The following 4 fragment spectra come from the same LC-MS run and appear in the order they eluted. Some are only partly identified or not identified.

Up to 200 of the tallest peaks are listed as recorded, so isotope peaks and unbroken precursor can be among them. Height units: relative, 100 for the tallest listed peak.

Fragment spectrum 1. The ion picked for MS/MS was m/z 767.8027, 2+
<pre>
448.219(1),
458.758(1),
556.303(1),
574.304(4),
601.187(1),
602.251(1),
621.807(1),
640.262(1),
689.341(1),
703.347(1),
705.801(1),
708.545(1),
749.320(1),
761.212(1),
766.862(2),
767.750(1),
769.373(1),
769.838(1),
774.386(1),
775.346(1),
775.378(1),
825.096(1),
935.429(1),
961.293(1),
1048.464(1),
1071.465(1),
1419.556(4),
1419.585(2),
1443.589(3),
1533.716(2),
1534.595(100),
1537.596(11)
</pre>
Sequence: DGC[+57.0215]MHC[+57.0215]AEPGC[+57.0215]LK, 90%
Observed mass: 1533.591 Da
Marked peaks: {"574.304": "y5", "601.187": "b5", "703.347": "y6", "761.212": "b6", "774.386": "y7", "961.293": "b8", "1071.465": "y9", "1419.556": "y12", "1534.595": "p"}

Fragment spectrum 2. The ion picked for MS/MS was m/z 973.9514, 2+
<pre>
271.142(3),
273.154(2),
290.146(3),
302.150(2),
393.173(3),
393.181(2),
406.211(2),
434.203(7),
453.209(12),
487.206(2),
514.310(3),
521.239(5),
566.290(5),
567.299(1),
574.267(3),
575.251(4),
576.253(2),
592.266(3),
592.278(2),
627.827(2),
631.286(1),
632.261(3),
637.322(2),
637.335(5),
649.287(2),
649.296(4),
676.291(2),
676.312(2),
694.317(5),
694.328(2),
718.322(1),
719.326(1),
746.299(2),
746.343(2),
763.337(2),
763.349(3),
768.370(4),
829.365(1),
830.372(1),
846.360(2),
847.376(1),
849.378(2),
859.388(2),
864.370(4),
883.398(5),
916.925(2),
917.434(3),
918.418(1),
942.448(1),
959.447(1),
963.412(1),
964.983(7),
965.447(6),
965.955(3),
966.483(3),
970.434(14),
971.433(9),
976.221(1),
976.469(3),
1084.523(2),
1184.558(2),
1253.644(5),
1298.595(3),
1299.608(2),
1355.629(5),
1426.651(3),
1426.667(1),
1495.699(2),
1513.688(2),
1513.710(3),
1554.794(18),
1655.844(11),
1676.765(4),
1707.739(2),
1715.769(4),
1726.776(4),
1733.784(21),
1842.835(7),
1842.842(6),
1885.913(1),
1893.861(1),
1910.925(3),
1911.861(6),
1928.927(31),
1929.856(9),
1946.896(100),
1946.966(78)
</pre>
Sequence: NVGYSAGNTLSDMAIYDR, 99%
Observed mass: 1945.888 Da
Marked peaks: {"271.142": "b3", "290.146": "y2", "406.211": "a4", "434.203": "b4", "453.209": "y3", "521.239": "b5", "566.290": "y4", "574.267": "b6-18", "575.251": "b6-17", "576.253": "b6-17 isotope", "592.278": "b6", "631.286": "b7-18", "632.261": "b7-17", "637.335": "y5", "649.296": "b7", "746.299": "b8-17", "763.337": "b8", "768.370": "y6", "846.360": "b9-18", "864.370": "b9", "883.398": "y7", "916.925": "y17^2", "917.434": "y17^2 isotope", "959.447": "b10-18", "965.447": "p-17^2", "965.955": "p-17^2 isotope", "970.434": "y8", "971.433": "y8 isotope", "1184.558": "y10", "1298.595": "y11", "1299.608": "y11 isotope", "1355.629": "y12", "1426.667": "y13", "1495.699": "y14-18", "1513.688": "y14", "1676.765": "y15", "1715.769": "y16-18", "1733.784": "y16", "1946.896": "p"}

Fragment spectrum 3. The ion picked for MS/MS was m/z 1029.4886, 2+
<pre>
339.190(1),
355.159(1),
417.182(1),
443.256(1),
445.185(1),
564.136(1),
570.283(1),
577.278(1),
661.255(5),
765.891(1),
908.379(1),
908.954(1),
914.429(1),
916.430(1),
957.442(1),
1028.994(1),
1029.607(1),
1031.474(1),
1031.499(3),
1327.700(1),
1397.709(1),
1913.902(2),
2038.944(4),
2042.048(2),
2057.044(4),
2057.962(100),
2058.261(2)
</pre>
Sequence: GSHYTDPTTLAFGATEFSR, 60%
Observed mass: 2056.963 Da
Marked peaks: {"445.185": "b4", "661.255": "b6", "914.429": "y8", "957.442": "y17^2", "1397.709": "y13", "1913.902": "y17", "2057.962": "p"}

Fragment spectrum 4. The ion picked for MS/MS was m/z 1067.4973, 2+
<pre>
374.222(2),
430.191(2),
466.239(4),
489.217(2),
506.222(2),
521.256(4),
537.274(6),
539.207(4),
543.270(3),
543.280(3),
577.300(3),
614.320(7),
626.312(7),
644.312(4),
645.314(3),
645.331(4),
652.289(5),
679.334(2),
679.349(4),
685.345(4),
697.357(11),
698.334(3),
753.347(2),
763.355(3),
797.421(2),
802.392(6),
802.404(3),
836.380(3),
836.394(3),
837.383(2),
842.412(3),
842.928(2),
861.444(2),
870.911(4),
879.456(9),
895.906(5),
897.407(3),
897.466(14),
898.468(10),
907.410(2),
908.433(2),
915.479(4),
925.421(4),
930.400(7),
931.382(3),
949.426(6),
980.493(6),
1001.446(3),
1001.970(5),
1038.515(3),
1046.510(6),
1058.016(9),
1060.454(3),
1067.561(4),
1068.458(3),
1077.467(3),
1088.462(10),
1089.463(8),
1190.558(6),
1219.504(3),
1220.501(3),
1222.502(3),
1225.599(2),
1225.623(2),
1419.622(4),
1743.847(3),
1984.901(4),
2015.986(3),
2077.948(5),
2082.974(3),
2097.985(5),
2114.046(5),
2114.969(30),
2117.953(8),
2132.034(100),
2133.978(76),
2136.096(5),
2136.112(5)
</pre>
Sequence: ETLQATASLMSADDYYAGAR, 90%
Observed mass: 2132.980 Da
Marked peaks: {"374.222": "y4", "537.274": "y5", "543.280": "b5", "626.312": "b6-18", "697.357": "b7-18", "698.334": "b7-17", "802.392": "b8", "895.906": "y17^2", "897.466": "b9-18", "898.468": "b9-18 isotope", "915.479": "b9", "930.400": "y8", "1001.446": "y9", "1046.510": "b10", "1088.462": "y10", "1089.463": "y10 isotope", "1219.504": "y11", "1220.501": "y11 isotope", "1419.622": "y13", "2133.978": "p"}

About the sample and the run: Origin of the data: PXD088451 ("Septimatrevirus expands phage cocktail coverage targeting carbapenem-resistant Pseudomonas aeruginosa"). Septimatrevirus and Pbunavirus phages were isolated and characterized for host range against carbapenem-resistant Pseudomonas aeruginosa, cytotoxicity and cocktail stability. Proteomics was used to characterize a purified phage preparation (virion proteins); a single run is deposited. Proteins extracted in SDT buffer at 95°C, FASP digestion with trypsin, peptides extracted with formic acid/acetonitrile into PEG-preloaded vials; nanoLC (RSLC, 2-column, 108 min) DDA on timsTOF HT. Digest: trypsin. Instrument | timsTOF HT.